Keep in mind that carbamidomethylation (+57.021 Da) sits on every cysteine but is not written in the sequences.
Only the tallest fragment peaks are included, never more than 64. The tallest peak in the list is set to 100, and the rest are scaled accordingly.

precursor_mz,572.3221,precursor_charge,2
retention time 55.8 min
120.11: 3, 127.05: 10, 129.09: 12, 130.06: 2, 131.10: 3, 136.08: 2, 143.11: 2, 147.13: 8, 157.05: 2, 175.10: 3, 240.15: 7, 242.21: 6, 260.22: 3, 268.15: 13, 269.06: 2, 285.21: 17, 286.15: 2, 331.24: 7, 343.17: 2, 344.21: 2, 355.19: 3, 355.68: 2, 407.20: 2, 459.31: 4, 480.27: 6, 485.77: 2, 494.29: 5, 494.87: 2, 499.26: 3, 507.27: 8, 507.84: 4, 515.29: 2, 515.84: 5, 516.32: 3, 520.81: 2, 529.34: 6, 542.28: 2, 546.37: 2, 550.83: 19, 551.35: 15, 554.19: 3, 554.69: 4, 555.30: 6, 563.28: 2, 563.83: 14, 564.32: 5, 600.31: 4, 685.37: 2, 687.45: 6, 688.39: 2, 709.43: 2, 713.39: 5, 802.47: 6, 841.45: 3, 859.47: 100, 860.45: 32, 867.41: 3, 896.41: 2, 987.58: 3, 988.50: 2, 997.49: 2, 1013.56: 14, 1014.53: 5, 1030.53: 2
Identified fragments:
147.13 → y1+
260.22 → y2+
331.24 → y3+
459.31 → y4+
687.45 → y6+
802.47 → y7+
859.47 → y8+
987.58 → y9+
494.29 → y9++
285.21 → b2+
685.37 → b6+
242.21 → y2-H2O+
841.45 → y8-H2O+
268.15 → b2-NH3+
554.19 → b5-H2O+
867.41 → b8-NH3+
129.09 → a1+ or y1-H2O+
688.39 → y6+ 13C
860.45 → y8+ 13C
988.50 → y9+ 13C
ID: (carb)-LKGDDLQAIK - likely / LK(carb)GDDLQAIK - unlikely
The peaks do not settle the modification site.
Neutral mass: 1142.630 Da

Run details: Organism(s): Homo sapiens. Enzyme: trypsin. Data were collected with HCD fragmentation on Orbitrap Fusion Lumos. Expect fragment mass errors of up to 0.5 m/z.